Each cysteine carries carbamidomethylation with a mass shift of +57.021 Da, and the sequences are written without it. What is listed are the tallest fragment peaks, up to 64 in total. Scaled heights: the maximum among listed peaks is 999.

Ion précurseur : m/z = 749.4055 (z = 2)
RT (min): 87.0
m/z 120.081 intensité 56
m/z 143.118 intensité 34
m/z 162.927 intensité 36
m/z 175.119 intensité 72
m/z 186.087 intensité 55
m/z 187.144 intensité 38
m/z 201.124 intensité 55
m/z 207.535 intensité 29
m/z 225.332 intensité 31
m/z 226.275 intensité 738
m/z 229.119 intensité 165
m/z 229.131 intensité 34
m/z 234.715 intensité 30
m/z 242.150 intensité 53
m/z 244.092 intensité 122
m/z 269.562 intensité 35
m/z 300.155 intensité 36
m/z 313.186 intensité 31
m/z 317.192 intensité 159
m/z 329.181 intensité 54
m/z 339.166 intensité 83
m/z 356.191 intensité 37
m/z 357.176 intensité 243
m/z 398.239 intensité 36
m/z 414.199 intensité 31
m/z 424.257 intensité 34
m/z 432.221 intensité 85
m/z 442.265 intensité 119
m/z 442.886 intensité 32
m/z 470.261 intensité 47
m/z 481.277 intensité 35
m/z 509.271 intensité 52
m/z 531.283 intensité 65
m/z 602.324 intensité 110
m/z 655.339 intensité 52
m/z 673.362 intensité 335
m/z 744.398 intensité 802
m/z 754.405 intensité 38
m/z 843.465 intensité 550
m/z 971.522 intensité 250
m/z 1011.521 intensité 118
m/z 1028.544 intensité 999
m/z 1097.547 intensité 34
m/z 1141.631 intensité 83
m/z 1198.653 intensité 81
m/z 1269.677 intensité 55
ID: LDAGLGQVAAAVDAAR (secure)
Modifications: none
Elemental formula: C63H108N20O22
Mass error: +1.2 ppm
Share of listed intensity explained: 81%
Bond coverage: 13 of 15
Protein match: Uncharacterized protein (CHLRE_18g749797v5, A0A2K3CNK3)
Species: Chlamydomonas reinhardtii
Observed mass: 1496.796 Da
Order taken from the database: L1-D2
Annotated peaks: y(1) = 175.12 | y(3) = 317.19 | y(4) = 432.22 | y(5) = 531.28 | y(6) = 602.32 | y(7) = 673.36 | y(8) = 744.40 | y(9) = 843.47 | y(10) = 971.52 | y(11) = 1028.54 | y(12) = 1141.63 | y(13) = 1198.65 | y(14) = 1269.68 | b(2) = 229.12 | b(3) = 300.16 | b(4) = 357.18 | b(5) = 470.26 | b(7) = 655.34 | b(8) = 754.41 | y(2)-NH3 = 229.13 | y(11)-NH3 = 1011.52 | b(4)-H2O = 339.17 | b(6)-H2O = 509.27 | a(2) = 201.12 | a(4) = 329.18 | a(5) = 442.27 | int(GQ) = 186.09 | int(AGL) = 242.15 | int(DAG) = 244.09 | int(VAAA) = 313.19 | int(GLGQ) = 356.19 | int(LGQV) = 398.24

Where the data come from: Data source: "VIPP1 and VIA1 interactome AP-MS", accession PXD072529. Species in the dataset: Synechocystis sp. PCC 6803 and Chlamydomonas reinhardtii. Recorded for this sample: extract: co-immunoprecipitation eluate, in-gel trypsin digest. Enzyme used for proteolysis: trypsin. MS2 fragmentation method: HCD.